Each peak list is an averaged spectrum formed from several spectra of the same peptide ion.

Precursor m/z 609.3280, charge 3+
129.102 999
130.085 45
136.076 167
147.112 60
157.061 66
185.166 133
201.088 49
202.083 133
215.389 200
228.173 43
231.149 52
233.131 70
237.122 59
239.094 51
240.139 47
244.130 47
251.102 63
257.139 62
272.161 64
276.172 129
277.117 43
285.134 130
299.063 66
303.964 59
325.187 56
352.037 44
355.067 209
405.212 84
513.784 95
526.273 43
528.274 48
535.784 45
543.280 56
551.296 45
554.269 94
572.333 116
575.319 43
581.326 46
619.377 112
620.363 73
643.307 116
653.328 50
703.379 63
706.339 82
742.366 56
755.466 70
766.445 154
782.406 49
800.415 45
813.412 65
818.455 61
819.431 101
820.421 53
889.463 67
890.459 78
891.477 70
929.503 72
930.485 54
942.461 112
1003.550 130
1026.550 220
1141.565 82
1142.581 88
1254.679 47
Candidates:
* SNTGLVIDPYFSGTKVK - confident, 99%
PTMs: none | Elemental formula: C83H132N20O26 | Matched intensity: 41% | Cleavages seen: 8 of 16 | From protein: Glycerol kinase (glpK, P0A6F3) | Protein's organism: Escherichia coli
Fragment annotation:
129.102 999 y1-H2O
130.085 45 y1-NH3
136.076 167 Y immonium
147.112 60 y1
157.061 66 ?
185.166 133 ?
201.088 49 ?
202.083 133 b2
215.389 200 ?
228.173 43 y2-H2O
231.149 52 ?
233.131 70 ?
237.122 59 ?
239.094 51 ?
240.139 47 ?
244.130 47 ?
251.102 63 ?
257.139 62 ?
272.161 64 internal TGL
276.172 129 ?
277.117 43 ?
285.134 130 ?
299.063 66 ?
303.964 59 ?
325.187 56 ?
352.037 44 ?
355.067 209 ?
405.212 84 ?
513.784 95 y9++
526.273 43 ?
528.274 48 ?
535.784 45 ?
543.280 56 ?
551.296 45 ?
554.269 94 ?
572.333 116 ?
575.319 43 ?
581.326 46 ?
619.377 112 y6
620.363 73 ?
643.307 116 ?
653.328 50 ?
703.379 63 ?
706.339 82 ?
742.366 56 ?
755.466 70 ?
766.445 154 y7
782.406 49 b8-H2O
800.415 45 b8
813.412 65 ?
818.455 61 ?
819.431 101 ?
820.421 53 ?
889.463 67 ?
890.459 78 ?
891.477 70 ?
929.503 72 y8
930.485 54 ?
942.461 112 ?
1003.550 130 ?
1026.550 220 y9
1141.565 82 y10
1142.581 88 y10 iso1
1254.679 47 y11

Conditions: The biological source of the sample is Escherichia coli. Fragmentation by HCD.